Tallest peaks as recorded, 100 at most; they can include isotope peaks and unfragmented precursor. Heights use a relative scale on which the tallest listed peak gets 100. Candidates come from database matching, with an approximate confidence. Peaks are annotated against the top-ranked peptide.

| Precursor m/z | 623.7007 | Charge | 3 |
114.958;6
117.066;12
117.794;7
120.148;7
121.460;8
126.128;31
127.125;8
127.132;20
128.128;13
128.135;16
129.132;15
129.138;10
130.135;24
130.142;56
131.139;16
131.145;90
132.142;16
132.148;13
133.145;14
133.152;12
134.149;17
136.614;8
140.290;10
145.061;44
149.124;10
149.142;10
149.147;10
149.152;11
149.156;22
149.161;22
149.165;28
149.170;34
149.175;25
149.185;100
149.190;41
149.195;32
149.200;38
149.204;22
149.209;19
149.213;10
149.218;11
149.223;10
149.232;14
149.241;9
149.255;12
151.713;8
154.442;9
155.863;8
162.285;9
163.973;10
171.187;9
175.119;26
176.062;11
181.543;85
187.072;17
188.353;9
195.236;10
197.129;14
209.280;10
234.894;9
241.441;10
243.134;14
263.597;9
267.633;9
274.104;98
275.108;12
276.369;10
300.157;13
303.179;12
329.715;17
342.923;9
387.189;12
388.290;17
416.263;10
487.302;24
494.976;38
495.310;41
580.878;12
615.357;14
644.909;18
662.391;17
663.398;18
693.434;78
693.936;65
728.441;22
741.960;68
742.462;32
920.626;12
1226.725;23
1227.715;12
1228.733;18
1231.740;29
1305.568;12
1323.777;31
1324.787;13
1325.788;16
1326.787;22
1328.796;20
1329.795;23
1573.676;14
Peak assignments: a2 at 117.066 | tag reporter at 126.128 | tag reporter at 127.125 | tag reporter at 127.132 | tag reporter at 128.128 | tag reporter at 128.135 | tag reporter at 129.132 | tag reporter at 129.138 | tag reporter at 130.135 | tag reporter at 130.142 | tag reporter at 131.139 | tag reporter at 131.145 | tag reporter at 132.142 | tag reporter at 132.148 | tag reporter at 133.145 | tag reporter at 133.152 | tag reporter at 134.149 | b2 at 145.061 | y1 at 175.119 | b3 at 274.104 | b3 isotope at 275.108 | int GEL at 300.157 | y2 at 303.179 | b4 at 387.189 | y3 at 416.263 | y4 at 487.302 | y7^2+ at 580.878 | y5 at 615.357 | y8^2+ at 644.909 | y9^2+ at 693.434 | y9^2+ isotope at 693.936 | y6 at 728.441 | y10^2+ at 741.960 | y10^2+ isotope at 742.462
Assignment: SGELPPQK[TMTpro]LQALQR
Posterior probability: 99%
Alternatives: none in contention
Modified residues: a TMTpro tag on K8; Theoretical neutral mass: 1868.0804 Da; Share of listed intensity explained: 44%; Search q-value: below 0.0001; Protein: Protein lin-7 homolog B (Lin7b, O88951); Protein's organism: Mus musculus; Measured neutral mass: 1868.080 Da

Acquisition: Origin (species): Mus musculus. Recorded for this sample: strain: Ts65Dn x B6C3F1 offspring; material: cerebral cortex synaptic fraction; extract: Triton-insoluble synaptic fraction. Cleaved with trypsin. Spectra from Orbitrap Fusion.